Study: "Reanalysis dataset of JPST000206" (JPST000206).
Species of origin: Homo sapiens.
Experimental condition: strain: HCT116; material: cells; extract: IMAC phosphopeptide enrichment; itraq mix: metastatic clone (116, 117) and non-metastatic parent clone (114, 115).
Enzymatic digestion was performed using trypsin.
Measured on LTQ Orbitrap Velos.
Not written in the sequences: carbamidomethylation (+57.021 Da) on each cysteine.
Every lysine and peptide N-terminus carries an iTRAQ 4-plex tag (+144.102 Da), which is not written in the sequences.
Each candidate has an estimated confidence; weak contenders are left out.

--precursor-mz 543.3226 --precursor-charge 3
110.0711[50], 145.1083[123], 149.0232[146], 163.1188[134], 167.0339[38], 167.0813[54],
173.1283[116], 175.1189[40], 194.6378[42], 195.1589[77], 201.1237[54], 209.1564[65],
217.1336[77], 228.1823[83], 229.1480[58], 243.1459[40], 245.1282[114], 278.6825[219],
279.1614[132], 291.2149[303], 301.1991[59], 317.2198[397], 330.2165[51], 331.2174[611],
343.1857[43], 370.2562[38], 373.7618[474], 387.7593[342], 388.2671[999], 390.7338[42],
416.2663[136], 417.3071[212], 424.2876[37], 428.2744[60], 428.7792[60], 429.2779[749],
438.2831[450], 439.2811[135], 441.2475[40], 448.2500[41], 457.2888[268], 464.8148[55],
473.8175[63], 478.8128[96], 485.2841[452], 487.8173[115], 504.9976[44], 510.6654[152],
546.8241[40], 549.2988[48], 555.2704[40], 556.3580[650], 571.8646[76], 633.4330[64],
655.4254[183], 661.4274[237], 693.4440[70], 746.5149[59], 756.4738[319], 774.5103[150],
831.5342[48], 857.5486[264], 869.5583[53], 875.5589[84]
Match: KPFITVVS[Phospho]PK
Estimated confidence: firm, 99%
Intensity explained: 67%
Backbone bonds with an ion: 8 of 9
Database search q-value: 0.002
Source protein: 5'-3' DNA helicase ZGRF1 (ZGRF1, Q86YA3)
Residues: 870-879
Taxon: Homo sapiens
Observed mass: 1626.946 Da
Order not fixed by the main ion series: P2-F3
Assigned peaks:
145.1083	tag ion
173.1283	internal TV-CO
194.6378	y2²⁺
201.1237	internal TV
209.1564	b1²⁺
217.1336	internal PF-CO
229.1480	y3-H3PO4²⁺
245.1282	internal PF
278.6825	y4-H3PO4²⁺
291.2149	y1
331.2174	b3²⁺
370.2562	y2-H2O
387.7593	b4²⁺
388.2671	y2
417.3071	b1
429.2779	b5-H2O²⁺
438.2831	b5²⁺
457.2888	y3-H3PO4
478.8128	b6-H2O²⁺
487.8173	b6²⁺
510.6654	p-H3PO4³⁺
555.2704	y3
556.3580	y4-H3PO4
571.8646	b8-H3PO4²⁺
633.4330	a3
655.4254	y5-H3PO4
661.4274	b3
746.5149	a4
774.5103	b4
857.5486	b5-H2O
869.5583	y7-H3PO4
875.5589	b5